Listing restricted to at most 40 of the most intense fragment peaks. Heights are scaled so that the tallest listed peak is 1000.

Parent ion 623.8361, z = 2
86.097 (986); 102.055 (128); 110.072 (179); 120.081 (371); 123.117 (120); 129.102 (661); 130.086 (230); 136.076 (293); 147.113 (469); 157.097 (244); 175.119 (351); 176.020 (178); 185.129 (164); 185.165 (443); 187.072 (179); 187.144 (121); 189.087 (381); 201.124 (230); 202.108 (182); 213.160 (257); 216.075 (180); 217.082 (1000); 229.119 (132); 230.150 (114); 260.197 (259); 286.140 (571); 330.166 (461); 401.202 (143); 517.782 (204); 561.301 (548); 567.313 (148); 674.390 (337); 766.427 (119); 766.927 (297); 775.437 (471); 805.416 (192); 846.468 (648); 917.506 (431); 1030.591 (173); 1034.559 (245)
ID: SELAATLGLSER (firm, 99%)
PTMs: none; Elemental formula: C52H91N15O20; Monoisotopic mass: 1245.6565 Da; Bond coverage: 7 of 11; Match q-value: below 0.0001; Order not shown by the fragments: S1-E2, G8-E11
Labelled peaks: 217.082 -> b_2 | 86.097 -> imm. L/I | 846.468 -> y_8 | 561.301 -> y_5 | 775.437 -> y_7 | 330.166 -> b_3 | 917.506 -> y_9 | 189.087 -> a_2 | 175.119 -> y_1 | 674.390 -> y_6 | 201.124 -> int(LS) | 1030.591 -> y_10 | 185.129 -> int(LA) | 401.202 -> b_4 | 102.055 -> imm. E

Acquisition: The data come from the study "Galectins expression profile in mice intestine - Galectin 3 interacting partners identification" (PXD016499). This sample is of Mus musculus origin. Sample conditions: strain: C57BL/6; material: jejunum enterocytes. Peptides were generated by digestion with trypsin. Ions fragmented via HCD.